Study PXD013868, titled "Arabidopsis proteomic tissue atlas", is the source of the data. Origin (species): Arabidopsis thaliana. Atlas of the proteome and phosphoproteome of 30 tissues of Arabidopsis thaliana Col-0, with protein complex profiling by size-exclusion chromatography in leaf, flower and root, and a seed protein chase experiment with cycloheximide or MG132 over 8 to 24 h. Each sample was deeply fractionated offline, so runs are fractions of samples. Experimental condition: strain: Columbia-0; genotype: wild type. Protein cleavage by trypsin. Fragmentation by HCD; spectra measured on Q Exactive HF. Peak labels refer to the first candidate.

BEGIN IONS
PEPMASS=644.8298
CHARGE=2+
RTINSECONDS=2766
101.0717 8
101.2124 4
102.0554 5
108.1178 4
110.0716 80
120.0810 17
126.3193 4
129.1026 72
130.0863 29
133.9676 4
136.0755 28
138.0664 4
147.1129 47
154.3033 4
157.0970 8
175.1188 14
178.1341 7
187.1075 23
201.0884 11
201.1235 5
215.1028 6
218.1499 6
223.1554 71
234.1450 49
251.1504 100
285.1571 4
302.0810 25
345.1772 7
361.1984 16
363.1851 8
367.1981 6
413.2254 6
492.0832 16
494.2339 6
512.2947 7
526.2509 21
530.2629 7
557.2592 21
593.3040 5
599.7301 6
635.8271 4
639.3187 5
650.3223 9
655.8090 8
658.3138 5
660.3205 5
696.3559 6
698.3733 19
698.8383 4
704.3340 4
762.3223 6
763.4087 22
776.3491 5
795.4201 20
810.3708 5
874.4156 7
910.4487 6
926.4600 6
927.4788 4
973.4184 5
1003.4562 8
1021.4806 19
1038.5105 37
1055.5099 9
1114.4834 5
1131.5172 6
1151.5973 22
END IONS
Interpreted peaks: 101.0717 is Imm-Q | 102.0554 is Imm-E | 110.0716 is Imm-H | 129.1026 is y1-H2O | 130.0863 is y1-NH3 | 136.0755 is Imm-Y | 147.1129 is y1 | 157.0970 is internal-VG | 187.1075 is internal-DV-CO | 215.1028 is internal-DV | 223.1554 is a2 | 234.1450 is y2 | 251.1504 is b2 | 345.1772 is y3-H2O | 361.1984 is b3-H2O | 363.1851 is y3 | 494.2339 is b4 | 526.2509 is y4 | 593.3040 is b5 | 635.8271 is p-H2O(2+) | 650.3223 is b6 | 696.3559 is y6 | 763.4087 is b7 | 795.4201 is y7 | 910.4487 is y8 | 926.4600 is b8 | 1021.4806 is y9-NH3 | 1038.5105 is y9 | 1055.5099 is b9 | 1151.5973 is y10
Hits: {"HLQDVGLYESK": "confident"}
Mods: none
Molecular formula: C57H89N15O19
Matched intensity: 73%
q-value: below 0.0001
Order taken from the database: none